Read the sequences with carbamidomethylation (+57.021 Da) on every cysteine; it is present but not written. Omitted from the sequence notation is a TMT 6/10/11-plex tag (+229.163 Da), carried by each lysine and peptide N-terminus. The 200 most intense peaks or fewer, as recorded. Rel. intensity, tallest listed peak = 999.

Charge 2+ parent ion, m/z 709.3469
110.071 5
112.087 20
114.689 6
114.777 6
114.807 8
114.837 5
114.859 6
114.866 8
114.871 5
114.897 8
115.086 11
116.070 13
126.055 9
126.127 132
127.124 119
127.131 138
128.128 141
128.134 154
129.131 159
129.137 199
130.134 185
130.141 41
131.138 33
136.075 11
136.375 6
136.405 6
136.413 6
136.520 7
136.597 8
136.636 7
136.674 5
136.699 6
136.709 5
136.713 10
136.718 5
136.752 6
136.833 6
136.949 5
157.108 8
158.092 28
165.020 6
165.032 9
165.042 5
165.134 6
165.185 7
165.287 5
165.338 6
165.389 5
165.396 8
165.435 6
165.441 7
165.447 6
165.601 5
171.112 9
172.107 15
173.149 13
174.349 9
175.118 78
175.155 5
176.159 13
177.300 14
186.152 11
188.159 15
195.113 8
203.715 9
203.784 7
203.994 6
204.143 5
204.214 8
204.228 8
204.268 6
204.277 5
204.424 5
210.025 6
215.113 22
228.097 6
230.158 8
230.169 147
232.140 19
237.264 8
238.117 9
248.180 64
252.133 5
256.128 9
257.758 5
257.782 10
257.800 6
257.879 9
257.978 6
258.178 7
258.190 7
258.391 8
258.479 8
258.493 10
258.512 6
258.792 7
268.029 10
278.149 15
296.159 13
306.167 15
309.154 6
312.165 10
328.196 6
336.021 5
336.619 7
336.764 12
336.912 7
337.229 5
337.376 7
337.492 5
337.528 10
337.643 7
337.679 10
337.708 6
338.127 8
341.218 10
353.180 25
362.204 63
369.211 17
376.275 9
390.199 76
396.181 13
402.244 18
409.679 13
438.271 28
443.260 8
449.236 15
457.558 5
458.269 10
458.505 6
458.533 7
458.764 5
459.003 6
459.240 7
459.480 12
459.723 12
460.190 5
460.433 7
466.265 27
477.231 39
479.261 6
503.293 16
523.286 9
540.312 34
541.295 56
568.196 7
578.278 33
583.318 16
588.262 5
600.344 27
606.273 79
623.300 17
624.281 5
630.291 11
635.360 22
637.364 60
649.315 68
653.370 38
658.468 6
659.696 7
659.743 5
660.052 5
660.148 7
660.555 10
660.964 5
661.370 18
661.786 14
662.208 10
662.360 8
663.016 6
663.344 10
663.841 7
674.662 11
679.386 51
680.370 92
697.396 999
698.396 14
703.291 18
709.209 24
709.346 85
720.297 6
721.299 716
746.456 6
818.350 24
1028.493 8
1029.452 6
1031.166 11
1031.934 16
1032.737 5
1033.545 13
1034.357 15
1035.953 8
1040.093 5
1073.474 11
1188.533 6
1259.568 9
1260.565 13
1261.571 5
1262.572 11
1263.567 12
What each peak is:
ion	m/z
y1	175.12
y2	232.14
y4	402.24
y5	503.29
y6	600.34
y7	697.40
y10	1028.49
b1	390.20
b2	477.23
b3	606.27
b4	721.30
b5	818.35
b8	1073.47
y1-H2O	157.11
y1-NH3	158.09
y2-NH3	215.11
y3-NH3	328.20
y6-NH3	583.32
y7-H2O	679.39
y7-NH3	680.37
b3-H2O	588.26
b4-H2O	703.29
a1	362.20
a2	449.24
a3	578.28
precursor(2+)	709.35
int GI	171.11
int PP	195.11
int PTG-H2O	238.12
int PTG	256.13
int PPT-H2O	278.15
int PPT	296.16
int PPTG	353.18
int PTGI	369.21
int PPTGI	466.27
int PPTGIG	523.29
Imm-R-NH3	112.09
whole tag	230.17
reporter ion	126.13
reporter ion	127.12
reporter ion	127.13
reporter ion	128.13
reporter ion	128.13
reporter ion	129.13
reporter ion	129.14
reporter ion	130.13
reporter ion	130.14
reporter ion	131.14
y7+i	698.40
Shortlist: {"CSEDPPTGIGR": "secure"}
Elemental formula: C55[13C]4H97N16[15N]O21S
Precursor mass error: -5.5 ppm
Intensity explained: 73%
Organism: Mus musculus
Observed mass: 1416.679 Da

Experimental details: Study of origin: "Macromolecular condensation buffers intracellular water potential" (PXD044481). Sample organism: Mus musculus. The sample: material: primary lung fibroblasts; tmt channels: control, hypoosmotic, hyperosmotic, low temperature, high temperature (duplicates) mixed in one run. Digested with trypsin. Mass spectrometer Q Exactive, fragmentation HCD.